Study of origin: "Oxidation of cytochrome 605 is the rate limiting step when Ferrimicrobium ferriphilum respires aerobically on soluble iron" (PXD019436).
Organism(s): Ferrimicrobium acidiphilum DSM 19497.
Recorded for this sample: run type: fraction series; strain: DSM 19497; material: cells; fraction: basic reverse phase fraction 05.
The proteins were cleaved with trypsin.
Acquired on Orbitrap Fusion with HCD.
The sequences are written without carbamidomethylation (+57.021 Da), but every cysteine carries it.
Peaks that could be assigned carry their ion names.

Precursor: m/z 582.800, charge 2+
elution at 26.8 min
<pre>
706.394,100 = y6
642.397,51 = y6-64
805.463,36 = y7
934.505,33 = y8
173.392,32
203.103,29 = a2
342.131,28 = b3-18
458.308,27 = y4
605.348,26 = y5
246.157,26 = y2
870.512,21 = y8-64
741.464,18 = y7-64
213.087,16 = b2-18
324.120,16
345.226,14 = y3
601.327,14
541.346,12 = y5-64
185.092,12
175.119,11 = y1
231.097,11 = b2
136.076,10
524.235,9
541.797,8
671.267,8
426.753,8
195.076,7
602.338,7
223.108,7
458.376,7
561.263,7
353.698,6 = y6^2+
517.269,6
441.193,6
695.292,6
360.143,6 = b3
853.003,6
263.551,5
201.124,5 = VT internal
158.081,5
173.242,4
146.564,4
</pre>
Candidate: ETEVTM[+15.9949]LVAR
Estimated confidence: high
PTMs: oxidation on M6
Chemical formula: C48H85N13O18S
Monoisotopic mass: 1163.5856 Da
Matched intensity: 71%
Bond coverage: 8 of 9
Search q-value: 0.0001
Species: Ferrimicrobium acidiphilum
Neutral mass: 1163.585 Da